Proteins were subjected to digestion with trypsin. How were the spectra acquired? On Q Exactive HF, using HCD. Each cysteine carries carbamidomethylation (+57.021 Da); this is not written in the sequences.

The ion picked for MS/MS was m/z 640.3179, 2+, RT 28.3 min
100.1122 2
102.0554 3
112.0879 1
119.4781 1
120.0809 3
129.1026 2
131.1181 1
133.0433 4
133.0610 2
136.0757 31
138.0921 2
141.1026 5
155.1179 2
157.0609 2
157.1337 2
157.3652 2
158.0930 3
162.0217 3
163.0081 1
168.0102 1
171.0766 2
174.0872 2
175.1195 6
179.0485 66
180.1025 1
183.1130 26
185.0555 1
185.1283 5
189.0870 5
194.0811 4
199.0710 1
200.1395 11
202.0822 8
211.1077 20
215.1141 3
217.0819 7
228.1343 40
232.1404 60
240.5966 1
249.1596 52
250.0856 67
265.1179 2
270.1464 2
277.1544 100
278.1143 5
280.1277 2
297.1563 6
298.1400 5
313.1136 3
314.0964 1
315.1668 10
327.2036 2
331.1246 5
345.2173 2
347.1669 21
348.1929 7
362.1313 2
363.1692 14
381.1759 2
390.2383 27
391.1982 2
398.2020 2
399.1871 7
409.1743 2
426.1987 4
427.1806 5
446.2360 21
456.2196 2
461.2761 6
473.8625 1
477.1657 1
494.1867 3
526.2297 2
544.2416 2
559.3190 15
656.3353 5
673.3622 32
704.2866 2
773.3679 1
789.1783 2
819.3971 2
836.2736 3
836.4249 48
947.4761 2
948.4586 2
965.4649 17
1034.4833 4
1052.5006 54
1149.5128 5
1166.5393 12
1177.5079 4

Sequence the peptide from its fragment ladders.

The precursor at m/z 640.3179, charge 2+, has a neutral mass of 1278.621 Da.

y ions read from the C-terminal end; the starting point is water plus a proton (19.018):
y1 175.1195: +156.1017 = R
y2 232.1404: +57.0209 = G
y3 347.1669: +115.0265 = D
y4 446.2360: +99.0691 = V
y5 559.3190: +113.0830 = L/I
y6 673.3622: +114.0432 = N
y7 836.4249: +163.0627 = Y
y8 965.4649: +129.0400 = E
y9 1052.5006: +87.0357 = S
y10 1166.5393: +114.0387 = N
The whole peptide (MH+) lies 113.09 above the last y ion, matching L/I

From a start of one proton (1.007), the b ions read from the N-terminal end:
b2 228.1343: +227.1270 = maybe A + R, or L/I + N, or Q + V; order not shown
b3 315.1668: +87.0325 = S

The matched sequence, LNSEYNLVDGR, has a theoretical mass of 1278.620 Da. Telling L from I takes more than these masses.

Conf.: 0.99
Assignments:
175.1195	y1+
232.1404	y2+
347.1669	y3+
446.2360	y4+
559.3190	y5+
673.3622	y6+
836.4249	y7+
965.4649	y8+
1052.5006	y9+
1166.5393	y10+
228.1343	b2+
315.1668	b3+
158.0930	y1-NH3+
215.1141	y2-NH3+
656.3353	y6-NH3+
819.3971	y7-NH3+
1034.4833	y9-H2O+
1149.5128	y10-NH3+
211.1077	b2-NH3+
297.1563	b3-H2O+
298.1400	b3-NH3+
426.1987	b4-H2O+
427.1806	b4-NH3+
704.2866	b6-NH3+
200.1395	a2+
174.0872	internal-NS-CO
189.0870	internal-SE-CO
199.0710	internal-SE-H2O
202.0822	internal-NS
217.0819	internal-SE
278.1143	internal-YN
313.1136	internal-NSE-H2O
327.2036	internal-NLV
331.1246	internal-NSE
391.1982	internal-YNL
494.1867	internal-NSEY
102.0554	E immonium
112.0879	R-NH3 immonium
136.0757	Y immonium